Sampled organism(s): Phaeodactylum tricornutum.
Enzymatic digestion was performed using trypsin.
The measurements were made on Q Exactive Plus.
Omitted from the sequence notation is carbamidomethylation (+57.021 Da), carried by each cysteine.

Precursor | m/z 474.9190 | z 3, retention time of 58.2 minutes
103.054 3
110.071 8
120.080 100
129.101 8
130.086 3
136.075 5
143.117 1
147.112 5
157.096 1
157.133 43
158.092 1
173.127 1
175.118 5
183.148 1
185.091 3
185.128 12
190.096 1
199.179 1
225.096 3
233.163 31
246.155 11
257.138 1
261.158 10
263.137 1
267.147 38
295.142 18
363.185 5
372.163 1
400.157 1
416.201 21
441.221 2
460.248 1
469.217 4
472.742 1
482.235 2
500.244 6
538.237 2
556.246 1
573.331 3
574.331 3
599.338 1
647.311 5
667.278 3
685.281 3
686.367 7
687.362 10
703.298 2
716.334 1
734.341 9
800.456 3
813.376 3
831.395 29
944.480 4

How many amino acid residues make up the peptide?
12 residues in total.

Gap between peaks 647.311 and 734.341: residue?
The spacing of 87.030 matches serine (S), whose residue mass is 87.032.

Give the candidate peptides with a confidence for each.
ALFFIPSFHSEK
Match probability: 0.99

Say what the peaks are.
| m/z | ion |
|---|---|
| 110.071 | Imm-H |
| 120.080 | Imm-F |
| 129.101 | y1-H2O |
| 130.086 | y1-NH3 |
| 147.112 | y1 |
| 157.096 | PS-CO internal |
| 157.133 | a2 |
| 185.091 | PS internal |
| 185.128 | b2 |
| 225.096 | HS internal |
| 233.163 | LF-CO internal |
| 261.158 | LF internal |
| 267.147 | FF-CO internal |
| 295.142 | FF internal |
| 363.185 | y3 |
| 372.163 | SFH internal |
| 416.201 | y7^2+ |
| 469.217 | PSFH internal |
| 472.742 | y8^2+ |
| 482.235 | y4-H2O |
| 500.244 | y4 |
| 556.246 | PSFHS internal |
| 574.331 | b5-H2O |
| 647.311 | y5 |
| 716.334 | y6-H2O |
| 734.341 | y6 |
| 831.395 | y7 |
| 944.480 | y8 |

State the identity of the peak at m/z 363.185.
mz=363.185; ion=y3; description=the last 3 residues (SEK), charge 1+

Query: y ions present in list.
y1, y3, y4, y5, y6, y7 and y8.